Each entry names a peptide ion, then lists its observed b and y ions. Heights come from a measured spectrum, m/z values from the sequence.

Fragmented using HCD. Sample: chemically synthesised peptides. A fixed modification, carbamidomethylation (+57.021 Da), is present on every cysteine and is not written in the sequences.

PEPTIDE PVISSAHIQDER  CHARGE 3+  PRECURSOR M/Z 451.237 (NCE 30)
175.119 <177>[y1]  197.128 <551>[b2]  304.162 <999>[y2]  310.213 <57>[b3]
346.690 <141>[b7(2+)]  399.199 <333>[y6(2+)]  419.188 <89>[y3]  434.717 <125>[y7(2+)]
478.233 <286>[y8(2+)]  521.749 <640>[y9(2+)]  524.775 <40>[b10(2+)]  547.247 <338>[y4]
578.291 <959>[y10(2+)]  627.826 <291>[y11(2+)]  660.331 <384>[y5]  797.390 <195>[y6]
868.427 <90>[y7]  955.459 <109>[y8]  1042.491 <216>[y9]

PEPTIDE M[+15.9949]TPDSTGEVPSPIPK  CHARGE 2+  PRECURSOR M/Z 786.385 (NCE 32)
147.113 <107>[y1]  244.166 <999>[y2]  249.090 <376>[b2]  454.302 <214>[y4]
638.387 <741>[y6]  662.343 <403>[y13(2+)]  737.456 <213>[y7]  923.520 <312>[y9]
1024.567 <134>[y10]  1111.599 <283>[y11]  1226.626 <204>[y12]  1323.679 <773>[y13]

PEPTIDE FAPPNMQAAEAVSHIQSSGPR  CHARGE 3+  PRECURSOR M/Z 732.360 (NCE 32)
175.119 <109>[y1]  219.113 <189>[b2]  329.193 <88>[y3]  416.225 <55>[y4]
441.233 <472>[y8(2+)]  484.749 <316>[y9(2+)]  503.257 <317>[y5]  534.283 <75>[y10(2+)]
569.802 <208>[y11(2+)]  631.316 <999>[y6]  634.323 <109>[y12(2+)]  669.842 <132>[y13(2+)]
705.360 <283>[y14(2+)]  744.400 <762>[y7]  769.390 <196>[y15(2+)]  834.910 <283>[y16(2+)]
881.459 <357>[y8]  891.931 <210>[y17(2+)]  940.458 <490>[y18(2+)]  968.491 <741>[y9]
988.984 <695>[y19(2+)]  1067.559 <145>[y10]  1138.596 <154>[y11]  1267.639 <161>[y12]
1338.676 <144>[y13]  1409.713 <139>[y14]

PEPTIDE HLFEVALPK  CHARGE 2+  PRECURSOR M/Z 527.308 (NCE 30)
147.113 <421>[y1]  244.166 <999>[y2]  251.150 <562>[b2]  626.330 <120>[b5]
656.398 <294>[y6]  697.367 <320>[b6]  803.466 <423>[y7]  810.451 <335>[b7]
916.550 <222>[y8]